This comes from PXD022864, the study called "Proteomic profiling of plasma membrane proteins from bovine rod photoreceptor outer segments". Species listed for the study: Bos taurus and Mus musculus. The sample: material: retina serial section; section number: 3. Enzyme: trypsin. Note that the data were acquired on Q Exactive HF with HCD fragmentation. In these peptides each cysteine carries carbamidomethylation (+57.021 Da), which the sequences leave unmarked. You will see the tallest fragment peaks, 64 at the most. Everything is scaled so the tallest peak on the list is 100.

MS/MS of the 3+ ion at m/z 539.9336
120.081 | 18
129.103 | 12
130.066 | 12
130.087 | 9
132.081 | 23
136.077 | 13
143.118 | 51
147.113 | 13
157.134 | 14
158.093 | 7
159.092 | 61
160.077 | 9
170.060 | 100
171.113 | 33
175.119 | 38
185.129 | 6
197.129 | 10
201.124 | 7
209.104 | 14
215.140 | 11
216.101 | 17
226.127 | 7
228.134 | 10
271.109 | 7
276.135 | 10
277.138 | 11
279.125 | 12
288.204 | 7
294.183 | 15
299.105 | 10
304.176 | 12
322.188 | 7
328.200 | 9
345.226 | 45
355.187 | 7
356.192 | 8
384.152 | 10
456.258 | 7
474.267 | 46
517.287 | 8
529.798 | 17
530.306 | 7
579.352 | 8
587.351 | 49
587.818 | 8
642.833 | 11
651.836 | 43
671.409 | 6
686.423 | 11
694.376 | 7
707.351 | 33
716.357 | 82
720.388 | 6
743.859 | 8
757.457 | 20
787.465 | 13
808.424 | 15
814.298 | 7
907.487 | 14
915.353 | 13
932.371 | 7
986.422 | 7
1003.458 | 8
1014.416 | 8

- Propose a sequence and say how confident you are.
  WEEDRDTVIEGLR - near certain, 99%

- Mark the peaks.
  175.119 y1; 288.204 y2; 345.226 y3; 474.267 y4; 587.351 y5; 294.183 y5^2; 686.423 y6; 787.465 y7; 529.798 y9^2; 651.836 y11^2; 716.357 y12^2; 932.371 b7; 158.093 y1-NH3; 328.200 y3-NH3; 456.258 y4-H2O; 642.833 y11-H2O^2; 707.351 y12-H2O^2; 814.298 b6-NH3; 915.353 b7-NH3; 1014.416 b8-NH3; 201.124 TV internal; 159.092 immonium W
Probable co-eluting peptide: AVVNDATIFK, charge 2, m/z 539.30; its peaks: 147.113 y1; 171.113 b2; 579.352 y5; 694.376 y6; 808.424 y7; 907.487 y8